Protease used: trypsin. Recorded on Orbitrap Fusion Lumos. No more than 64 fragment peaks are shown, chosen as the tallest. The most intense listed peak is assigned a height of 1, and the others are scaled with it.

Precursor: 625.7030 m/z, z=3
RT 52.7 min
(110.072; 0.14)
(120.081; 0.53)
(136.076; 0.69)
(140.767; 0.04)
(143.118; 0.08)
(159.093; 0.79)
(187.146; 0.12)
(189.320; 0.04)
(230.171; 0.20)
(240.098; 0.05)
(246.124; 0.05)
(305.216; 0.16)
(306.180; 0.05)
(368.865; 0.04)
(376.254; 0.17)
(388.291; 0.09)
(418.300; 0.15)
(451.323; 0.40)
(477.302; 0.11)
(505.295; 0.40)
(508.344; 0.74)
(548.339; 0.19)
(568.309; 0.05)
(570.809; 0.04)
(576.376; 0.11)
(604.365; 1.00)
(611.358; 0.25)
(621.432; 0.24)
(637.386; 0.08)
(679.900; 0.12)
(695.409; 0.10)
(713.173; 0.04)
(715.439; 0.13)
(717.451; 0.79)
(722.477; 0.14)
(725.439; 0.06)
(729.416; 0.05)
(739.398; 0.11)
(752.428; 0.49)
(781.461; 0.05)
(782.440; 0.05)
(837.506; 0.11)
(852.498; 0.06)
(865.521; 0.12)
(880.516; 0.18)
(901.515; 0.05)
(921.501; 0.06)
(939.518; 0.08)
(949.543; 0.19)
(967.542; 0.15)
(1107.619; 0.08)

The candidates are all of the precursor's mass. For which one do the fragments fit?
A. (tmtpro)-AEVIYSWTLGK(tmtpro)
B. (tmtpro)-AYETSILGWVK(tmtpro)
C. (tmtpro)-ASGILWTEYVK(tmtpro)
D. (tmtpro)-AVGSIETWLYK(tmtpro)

A, sequence (tmtpro)-AEVIYSWTLGK(tmtpro). Number of matched b and y ions: 10 for A, 3 for B, 2 for C and 2 for D.

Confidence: almost certain
Peak labels:
b3+	604.365
imm. W	159.093
b4+	717.451
y2+	508.344
imm. Y	136.076
y1+	451.323
b2+	505.295
y3+	621.432
b6-H2O+	949.543
b5+	880.516
b1+	376.254
tag ion	305.216
b6+	967.542
y4+	722.477
a2+	477.302
a3+	576.376